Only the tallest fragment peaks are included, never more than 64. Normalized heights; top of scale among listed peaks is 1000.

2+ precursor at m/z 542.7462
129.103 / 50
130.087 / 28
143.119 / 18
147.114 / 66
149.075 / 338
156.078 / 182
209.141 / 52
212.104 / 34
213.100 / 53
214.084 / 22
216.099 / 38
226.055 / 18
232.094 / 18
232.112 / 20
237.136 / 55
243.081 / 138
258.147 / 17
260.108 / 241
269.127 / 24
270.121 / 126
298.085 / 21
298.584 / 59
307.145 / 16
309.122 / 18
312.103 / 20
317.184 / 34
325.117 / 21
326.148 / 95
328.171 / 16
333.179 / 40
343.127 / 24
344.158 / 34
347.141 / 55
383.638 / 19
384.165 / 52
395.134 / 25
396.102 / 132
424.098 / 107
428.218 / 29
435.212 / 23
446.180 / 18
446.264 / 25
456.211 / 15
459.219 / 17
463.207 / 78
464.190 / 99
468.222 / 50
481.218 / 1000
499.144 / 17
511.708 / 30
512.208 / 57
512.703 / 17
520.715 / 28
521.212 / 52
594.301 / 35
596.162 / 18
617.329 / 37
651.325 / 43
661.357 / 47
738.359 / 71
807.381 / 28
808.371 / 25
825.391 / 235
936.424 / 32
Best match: MQSSGIPNGGH
Probability: 99%
Modifications: none | Molecular formula: C43H69N15O16S | Precursor mass error: +1.0 ppm | Explained intensity: 61% | Bonds covered: 9 of 10 | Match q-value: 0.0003 | Observed mass: 1083.478 Da
Interpreted peaks: 156.078 (y1), 212.104 (int. PN), 213.100 (y2), 214.084 (int. SSG-H2O), 216.099 (int. QS), 232.094 (int. SSG), 232.112 (a2), 243.081 (b2-NH3), 258.147 (int. SGI), 260.108 (b2), 269.127 (int. PNG), 270.121 (y3), 326.148 (int. PNGG), 347.141 (b3), 384.165 (y4), 464.190 (y5-NH3), 468.222 (y10-H2O^2), 481.218 (y5), 594.301 (y6), 651.325 (y7), 738.359 (y8), 807.381 (y9-H2O), 808.371 (y9-NH3), 825.391 (y9), 936.424 (y10-NH3)

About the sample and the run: Digested with trypsin. Spectra were recorded on Orbitrap Exploris 480 using HCD fragmentation.